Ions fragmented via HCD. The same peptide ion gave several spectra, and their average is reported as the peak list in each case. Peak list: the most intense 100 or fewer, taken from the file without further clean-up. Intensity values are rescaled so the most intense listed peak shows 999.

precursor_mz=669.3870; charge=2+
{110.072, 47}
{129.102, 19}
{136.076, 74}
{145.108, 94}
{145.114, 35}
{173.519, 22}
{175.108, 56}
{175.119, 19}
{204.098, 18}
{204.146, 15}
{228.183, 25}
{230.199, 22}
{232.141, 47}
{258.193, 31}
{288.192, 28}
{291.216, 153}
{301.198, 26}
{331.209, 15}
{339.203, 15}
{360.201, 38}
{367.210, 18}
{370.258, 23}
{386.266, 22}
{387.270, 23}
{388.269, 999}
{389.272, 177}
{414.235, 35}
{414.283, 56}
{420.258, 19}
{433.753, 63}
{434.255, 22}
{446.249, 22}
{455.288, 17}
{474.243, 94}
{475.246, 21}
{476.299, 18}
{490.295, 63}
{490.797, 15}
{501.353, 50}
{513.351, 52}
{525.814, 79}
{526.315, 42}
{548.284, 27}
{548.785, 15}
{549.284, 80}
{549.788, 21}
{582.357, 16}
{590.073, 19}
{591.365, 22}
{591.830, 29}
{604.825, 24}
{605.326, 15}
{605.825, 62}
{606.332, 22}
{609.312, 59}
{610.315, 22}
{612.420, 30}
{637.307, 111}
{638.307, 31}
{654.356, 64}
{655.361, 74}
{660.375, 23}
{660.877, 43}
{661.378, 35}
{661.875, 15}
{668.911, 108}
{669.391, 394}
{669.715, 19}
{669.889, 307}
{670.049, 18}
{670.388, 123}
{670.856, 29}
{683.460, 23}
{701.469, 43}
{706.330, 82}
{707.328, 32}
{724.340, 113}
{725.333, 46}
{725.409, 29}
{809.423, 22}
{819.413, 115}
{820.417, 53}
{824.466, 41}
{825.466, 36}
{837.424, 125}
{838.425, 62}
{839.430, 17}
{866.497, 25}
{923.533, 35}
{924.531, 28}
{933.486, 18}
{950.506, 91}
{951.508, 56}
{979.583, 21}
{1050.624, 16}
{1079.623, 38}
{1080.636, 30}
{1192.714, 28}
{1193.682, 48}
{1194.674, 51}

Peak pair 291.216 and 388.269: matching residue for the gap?
The spacing comes out at 97.053. That corresponds to proline (P), residue mass 97.053.

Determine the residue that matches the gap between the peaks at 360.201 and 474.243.
That is a gap of 114.042, so it matches asparagine (N) (residue mass 114.043).

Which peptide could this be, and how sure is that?
[+144.1021]-SQNYSLIPK[+144.1021] (prob. 0.99)

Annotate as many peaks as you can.
388.269: y2, 669.391: prec++, 669.889: prec++ M+1, 389.272: y2 M+1, 291.216: y1, 837.424: b6, 670.388: prec++ M+2, 819.413: b6-H2O, 724.340: b5, 637.307: b4, 145.108: intact tag, 474.243: b3, 950.506: b7, 706.330: b5-H2O, 136.076: Y immonium, 838.425: b6 M+1, 609.312: a4, 951.508: b7 M+1, 820.417: b6-H2O M+1, 501.353: y3, 232.141: b1, 725.333: b5 M+1, 701.469: y5, 660.877: prec-NH3++, 360.201: b2, 661.378: prec-NH3++ M+1, 707.328: b5-H2O M+1, 638.307: b4 M+1, 683.460: y5-H2O, 370.258: y2-H2O, 446.249: a3, 610.315: a4 M+1, 809.423: a6, 475.246: b3 M+1, 933.486: b7-NH3, 839.430: b6 M+2, 204.146: a1, 661.875: prec-NH3++ M+2

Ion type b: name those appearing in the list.
b1, b2, b3, b4, b5, b6 and b7.

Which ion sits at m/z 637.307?
The signal at m/z 637.307 is annotated b4: the first 4 residues (SQNY), charge 1+.